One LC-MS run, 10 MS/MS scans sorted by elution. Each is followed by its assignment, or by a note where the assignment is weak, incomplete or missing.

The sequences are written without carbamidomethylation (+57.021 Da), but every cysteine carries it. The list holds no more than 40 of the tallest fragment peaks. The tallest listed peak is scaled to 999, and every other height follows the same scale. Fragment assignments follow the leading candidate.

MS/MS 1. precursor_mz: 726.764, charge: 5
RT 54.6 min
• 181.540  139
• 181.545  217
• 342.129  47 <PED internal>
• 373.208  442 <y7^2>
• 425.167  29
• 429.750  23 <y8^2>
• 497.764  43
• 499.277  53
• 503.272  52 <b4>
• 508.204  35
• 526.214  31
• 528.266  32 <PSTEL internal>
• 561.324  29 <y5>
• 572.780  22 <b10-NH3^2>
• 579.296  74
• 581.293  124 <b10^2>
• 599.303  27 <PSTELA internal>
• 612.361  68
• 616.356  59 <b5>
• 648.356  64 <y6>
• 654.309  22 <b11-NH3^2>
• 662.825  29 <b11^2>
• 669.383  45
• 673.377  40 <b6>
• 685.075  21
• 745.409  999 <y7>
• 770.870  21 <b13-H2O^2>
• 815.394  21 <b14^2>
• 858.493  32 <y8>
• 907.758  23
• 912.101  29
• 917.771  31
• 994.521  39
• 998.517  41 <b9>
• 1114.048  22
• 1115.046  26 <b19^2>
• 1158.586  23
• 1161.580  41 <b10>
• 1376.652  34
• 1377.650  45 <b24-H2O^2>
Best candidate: RGW[Trp->Kynurenin]VLGPNNYYSFASQQQKPEDTTIPSTELAK
Probability: 25%
Also possible: anything else 75%

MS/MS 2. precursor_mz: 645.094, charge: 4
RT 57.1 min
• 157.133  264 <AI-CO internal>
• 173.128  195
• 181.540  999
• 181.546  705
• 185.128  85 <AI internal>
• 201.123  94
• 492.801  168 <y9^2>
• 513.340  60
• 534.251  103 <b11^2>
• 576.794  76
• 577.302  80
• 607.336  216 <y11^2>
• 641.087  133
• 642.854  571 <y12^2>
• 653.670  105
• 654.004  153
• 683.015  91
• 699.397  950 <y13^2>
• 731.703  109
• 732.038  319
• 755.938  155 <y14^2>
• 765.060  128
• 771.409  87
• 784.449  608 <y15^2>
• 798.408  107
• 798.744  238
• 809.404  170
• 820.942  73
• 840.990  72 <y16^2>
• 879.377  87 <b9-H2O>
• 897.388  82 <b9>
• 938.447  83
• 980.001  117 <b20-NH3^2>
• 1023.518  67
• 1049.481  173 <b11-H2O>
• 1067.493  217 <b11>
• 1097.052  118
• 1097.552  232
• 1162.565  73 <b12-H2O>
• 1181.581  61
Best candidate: EAIGHAGTCLGILANDGVLLAAERR
Probability: 90%
Also possible: none found
Mods: only the fixed ones
Backbone bonds with an ion: 7 of 24
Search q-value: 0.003
Residues the ladder does not order: E1-C9, N15-D16, G17-R25

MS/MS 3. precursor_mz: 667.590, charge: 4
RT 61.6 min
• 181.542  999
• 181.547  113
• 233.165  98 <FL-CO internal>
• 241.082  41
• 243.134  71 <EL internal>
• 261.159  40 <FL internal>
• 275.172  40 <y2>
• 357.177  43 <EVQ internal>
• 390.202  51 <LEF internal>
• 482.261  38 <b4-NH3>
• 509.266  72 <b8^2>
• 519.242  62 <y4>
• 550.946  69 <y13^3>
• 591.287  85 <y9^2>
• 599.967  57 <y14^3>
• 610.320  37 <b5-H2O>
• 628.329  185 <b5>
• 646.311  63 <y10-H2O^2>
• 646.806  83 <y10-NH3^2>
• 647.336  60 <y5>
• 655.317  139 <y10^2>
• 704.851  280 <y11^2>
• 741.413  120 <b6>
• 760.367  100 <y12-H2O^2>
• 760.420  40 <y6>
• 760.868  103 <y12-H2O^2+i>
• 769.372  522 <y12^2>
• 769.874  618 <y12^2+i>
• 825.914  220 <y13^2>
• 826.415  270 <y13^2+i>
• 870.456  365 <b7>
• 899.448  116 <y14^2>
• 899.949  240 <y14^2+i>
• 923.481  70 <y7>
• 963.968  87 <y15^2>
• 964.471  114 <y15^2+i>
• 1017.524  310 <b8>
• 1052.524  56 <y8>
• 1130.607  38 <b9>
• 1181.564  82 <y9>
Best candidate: KLQQ[Deamidated]ELEFLEVQEEYIKDEQK
Probability: 60%
Also possible: KLQ[Deamidated]QELEFLEVQEEYIKDEQK 40%
The fragments leave the site open.

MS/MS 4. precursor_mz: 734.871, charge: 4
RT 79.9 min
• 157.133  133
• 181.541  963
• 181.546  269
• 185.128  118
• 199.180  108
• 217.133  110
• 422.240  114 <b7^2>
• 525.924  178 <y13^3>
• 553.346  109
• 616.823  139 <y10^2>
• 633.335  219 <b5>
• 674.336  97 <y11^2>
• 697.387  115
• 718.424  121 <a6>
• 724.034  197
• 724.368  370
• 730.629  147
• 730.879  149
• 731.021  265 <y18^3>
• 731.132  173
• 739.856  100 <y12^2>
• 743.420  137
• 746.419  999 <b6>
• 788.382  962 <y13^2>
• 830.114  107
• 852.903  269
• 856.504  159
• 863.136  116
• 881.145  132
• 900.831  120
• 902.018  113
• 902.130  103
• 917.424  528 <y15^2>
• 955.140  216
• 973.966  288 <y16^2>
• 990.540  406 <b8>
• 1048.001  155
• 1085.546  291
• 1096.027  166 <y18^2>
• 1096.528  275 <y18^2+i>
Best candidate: TRDFLLPFLEEPMDTEADLQFRPR
Probability: 90%
Also possible: none found
Mods: none
Backbone bonds with an ion: 9 of 23
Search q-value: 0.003
Residues the ladder does not order: T1-L5, T15-R24

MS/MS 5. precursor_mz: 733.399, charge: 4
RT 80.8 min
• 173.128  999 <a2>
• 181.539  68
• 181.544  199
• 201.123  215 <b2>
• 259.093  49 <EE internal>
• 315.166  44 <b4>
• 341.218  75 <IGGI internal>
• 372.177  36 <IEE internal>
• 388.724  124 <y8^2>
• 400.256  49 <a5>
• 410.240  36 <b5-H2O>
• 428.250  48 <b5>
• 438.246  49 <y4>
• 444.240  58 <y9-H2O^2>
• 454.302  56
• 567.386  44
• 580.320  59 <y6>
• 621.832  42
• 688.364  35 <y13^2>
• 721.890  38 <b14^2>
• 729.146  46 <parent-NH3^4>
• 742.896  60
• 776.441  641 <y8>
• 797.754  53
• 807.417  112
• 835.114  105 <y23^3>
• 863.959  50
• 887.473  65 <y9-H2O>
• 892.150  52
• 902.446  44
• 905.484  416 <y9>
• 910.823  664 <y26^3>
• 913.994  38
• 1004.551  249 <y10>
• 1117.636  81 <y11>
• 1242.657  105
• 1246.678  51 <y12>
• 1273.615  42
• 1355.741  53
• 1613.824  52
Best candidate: SIGGIIILKDTSEDIEELVEPVAAHGPK
Probability: 90%
Also possible: none found
Mods: none
Backbone bonds with an ion: 12 of 27
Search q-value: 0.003
Residues the ladder does not order: S1-I2, I6-D14, P21-V22, H25-K28

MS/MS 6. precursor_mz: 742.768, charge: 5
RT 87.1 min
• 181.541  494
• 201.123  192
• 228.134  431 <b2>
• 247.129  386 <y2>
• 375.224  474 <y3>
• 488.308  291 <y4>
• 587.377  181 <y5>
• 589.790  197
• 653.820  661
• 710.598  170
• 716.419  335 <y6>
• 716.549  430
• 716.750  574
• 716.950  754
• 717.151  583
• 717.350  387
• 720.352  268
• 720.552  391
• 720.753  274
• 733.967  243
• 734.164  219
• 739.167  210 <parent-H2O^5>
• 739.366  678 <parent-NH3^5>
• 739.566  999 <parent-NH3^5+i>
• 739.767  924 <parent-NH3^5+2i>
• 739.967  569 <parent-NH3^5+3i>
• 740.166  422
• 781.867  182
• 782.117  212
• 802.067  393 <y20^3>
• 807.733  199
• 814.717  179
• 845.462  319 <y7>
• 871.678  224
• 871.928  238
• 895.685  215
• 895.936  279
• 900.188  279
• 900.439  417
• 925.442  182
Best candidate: LNATNIELATVQPGQNFHMFTKEELEEVIKDI + a calcium ion in place of two protons (+37.947 Da) (site open)
Probability: 40%
Also possible: anything else 60%

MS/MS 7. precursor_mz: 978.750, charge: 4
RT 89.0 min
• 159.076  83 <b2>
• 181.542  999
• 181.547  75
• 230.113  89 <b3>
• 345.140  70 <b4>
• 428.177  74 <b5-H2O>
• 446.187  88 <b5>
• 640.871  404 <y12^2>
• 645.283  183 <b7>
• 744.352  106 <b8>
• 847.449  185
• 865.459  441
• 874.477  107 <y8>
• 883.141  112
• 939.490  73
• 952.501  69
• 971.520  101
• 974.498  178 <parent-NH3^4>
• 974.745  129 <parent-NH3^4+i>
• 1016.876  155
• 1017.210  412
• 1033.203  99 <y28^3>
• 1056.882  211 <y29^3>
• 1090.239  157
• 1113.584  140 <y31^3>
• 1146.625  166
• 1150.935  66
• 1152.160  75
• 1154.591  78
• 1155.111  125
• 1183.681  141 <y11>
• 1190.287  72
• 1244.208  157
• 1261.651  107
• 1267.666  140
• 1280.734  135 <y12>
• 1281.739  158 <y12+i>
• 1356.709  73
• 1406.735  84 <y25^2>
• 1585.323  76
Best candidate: SAADTQAVADAVTYQLGFHSIELNEPPLVHTAASLFK
Probability: 90%
Also possible: none found
Mods: none
Backbone bonds with an ion: 12 of 36
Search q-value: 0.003
Residues the ladder does not order: S1-A2, D10-V12, T13-E25, P27-V29, H30-K37

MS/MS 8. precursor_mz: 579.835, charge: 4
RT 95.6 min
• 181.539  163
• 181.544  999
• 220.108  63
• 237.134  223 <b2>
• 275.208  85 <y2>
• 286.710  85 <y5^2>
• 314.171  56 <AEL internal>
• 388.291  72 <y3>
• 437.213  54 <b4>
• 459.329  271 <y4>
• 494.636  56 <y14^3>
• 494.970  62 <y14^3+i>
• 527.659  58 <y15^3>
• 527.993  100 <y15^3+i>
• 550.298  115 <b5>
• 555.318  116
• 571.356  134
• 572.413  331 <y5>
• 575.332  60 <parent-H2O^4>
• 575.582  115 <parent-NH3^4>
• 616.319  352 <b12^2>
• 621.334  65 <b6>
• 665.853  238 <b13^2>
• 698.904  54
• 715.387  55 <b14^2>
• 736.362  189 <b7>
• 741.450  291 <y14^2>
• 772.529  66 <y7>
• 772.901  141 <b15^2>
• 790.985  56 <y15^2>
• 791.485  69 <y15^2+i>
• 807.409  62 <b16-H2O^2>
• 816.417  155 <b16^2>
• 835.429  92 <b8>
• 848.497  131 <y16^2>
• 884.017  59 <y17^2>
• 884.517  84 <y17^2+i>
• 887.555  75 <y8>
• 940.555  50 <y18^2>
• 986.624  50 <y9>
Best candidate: VHAELADVLT[Dehydrated]EAVVDSILAIKK
Probability: 60%
Also possible: VHAELADVLTE[Dehydrated]AVVDSILAIKK 25%; anything else 15%
The fragments leave the site open.

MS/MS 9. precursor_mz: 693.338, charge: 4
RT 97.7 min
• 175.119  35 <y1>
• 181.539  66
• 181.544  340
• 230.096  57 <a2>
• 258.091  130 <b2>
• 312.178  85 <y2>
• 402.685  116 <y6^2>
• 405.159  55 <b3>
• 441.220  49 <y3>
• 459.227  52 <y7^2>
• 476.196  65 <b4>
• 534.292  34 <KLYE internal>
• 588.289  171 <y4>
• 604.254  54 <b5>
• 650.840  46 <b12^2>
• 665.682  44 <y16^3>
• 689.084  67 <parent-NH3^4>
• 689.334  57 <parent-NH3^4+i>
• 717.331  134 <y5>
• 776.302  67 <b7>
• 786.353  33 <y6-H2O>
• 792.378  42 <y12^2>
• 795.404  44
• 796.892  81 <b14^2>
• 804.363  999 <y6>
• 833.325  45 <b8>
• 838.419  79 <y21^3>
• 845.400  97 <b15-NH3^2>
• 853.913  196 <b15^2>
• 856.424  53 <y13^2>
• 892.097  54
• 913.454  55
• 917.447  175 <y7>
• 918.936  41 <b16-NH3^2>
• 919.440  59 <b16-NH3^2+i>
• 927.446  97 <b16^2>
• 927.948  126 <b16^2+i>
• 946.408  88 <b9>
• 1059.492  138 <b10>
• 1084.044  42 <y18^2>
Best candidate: PCFAQGDGLIKLYENFISEFEHR
Probability: 99%
Also possible: none found
Mods: only the fixed ones
Backbone bonds with an ion: 19 of 22
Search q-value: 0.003
Residues the ladder does not order: P1-C2, G6-D7, Y13-E14

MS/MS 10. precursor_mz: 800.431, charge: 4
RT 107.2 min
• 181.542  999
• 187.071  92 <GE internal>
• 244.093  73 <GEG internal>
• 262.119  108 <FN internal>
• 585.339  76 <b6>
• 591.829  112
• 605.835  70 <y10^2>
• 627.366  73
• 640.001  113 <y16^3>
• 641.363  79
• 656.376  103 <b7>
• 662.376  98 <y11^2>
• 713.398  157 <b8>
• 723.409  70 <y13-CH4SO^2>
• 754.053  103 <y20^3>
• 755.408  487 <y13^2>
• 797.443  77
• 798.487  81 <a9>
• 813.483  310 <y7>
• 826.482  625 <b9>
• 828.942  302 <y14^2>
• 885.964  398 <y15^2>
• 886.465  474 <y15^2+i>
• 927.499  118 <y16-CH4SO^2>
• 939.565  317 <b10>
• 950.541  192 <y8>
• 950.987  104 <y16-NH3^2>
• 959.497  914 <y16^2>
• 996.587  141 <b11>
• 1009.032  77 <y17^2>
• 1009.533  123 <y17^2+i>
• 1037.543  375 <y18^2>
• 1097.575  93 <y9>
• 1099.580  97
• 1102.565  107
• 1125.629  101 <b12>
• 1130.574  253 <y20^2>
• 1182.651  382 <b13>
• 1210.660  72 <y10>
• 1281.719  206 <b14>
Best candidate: AFT[Dehydrated]LGLAGLLGEGVFNFGELLM[Oxidation]HPVLESLR
Probability: 80%
Also possible: anything else 20%

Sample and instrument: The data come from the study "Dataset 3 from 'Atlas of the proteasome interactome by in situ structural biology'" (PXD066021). The biological source of the sample is Homo sapiens. Proteasomes in HCT116 cells with a biotin-tagged RPN11 subunit were crosslinked in situ with SDA and UV light. Crosslinked proteasomes were pulled down and analysed by crosslinking mass spectrometry to map interactions. Crosslinked peptides were enriched by size-exclusion and strong cation exchange fractionation. SDA in situ photo-crosslinking, streptavidin pulldown of RPN11-tagged proteasomes, TEV elution, digestion, peptide SEC then SCX fractionation, Orbitrap Eclipse with FAIMS and BoxCar acquisition. The sample: strain: HCT116; material: cells; genotype: RPN11 biotin-TEV tagged knock-in; treatment: in situ SDA UV crosslinking. The sample was digested using trypsin. Data were collected on Orbitrap Eclipse.